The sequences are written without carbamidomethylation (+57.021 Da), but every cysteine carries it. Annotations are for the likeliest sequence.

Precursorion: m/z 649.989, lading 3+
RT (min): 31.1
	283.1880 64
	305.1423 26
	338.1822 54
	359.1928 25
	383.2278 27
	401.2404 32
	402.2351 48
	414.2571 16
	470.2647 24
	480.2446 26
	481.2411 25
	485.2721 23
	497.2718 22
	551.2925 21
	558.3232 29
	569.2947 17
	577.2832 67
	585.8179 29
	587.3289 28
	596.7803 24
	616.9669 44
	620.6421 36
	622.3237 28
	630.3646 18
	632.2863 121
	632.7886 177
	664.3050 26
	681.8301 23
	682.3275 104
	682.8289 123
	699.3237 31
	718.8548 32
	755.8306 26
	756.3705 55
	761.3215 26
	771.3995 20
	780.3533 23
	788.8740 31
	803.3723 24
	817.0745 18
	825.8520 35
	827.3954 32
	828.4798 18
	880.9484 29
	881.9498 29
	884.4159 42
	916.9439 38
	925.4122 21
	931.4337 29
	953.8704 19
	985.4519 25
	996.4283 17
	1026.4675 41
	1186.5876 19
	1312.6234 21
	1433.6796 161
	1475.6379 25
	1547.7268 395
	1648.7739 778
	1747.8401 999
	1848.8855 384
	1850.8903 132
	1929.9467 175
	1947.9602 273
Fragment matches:
- 338.1822: y2 +YR
- 664.3050: y5 +PND
- 596.7803: y9++
- 632.2863: y10++ +A
- 681.8301: y11++ +V
- 1433.6796: y12 +A
- 1547.7268: y13 +N
- 1648.7739: y14 +T
- 1747.8401: y15 +V
- 1848.8855: y16 +T
- 616.9669: y16+++
- 401.2404: b4
- 761.3215: y6-H2O
- 383.2278: b4-H2O
- 497.2718: b5-H2O
- 569.2947: b6-NH3
- 1947.9602: p
- 632.7886: y10++ isotope
Shortlist:
1) VTVTNAVAQERDPNDYR, probability 0.99
Chemical formula: C81H130N26O30
Species: Flavobacterium johnsoniae
Measured neutral mass: 1946.945 Da

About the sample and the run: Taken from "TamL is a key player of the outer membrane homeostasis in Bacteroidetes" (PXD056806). The material is from Flavobacterium johnsoniae. Sample details: medium: CYE medium. The digestion used trypsin. What were the spectra measured on? timsTOF Pro.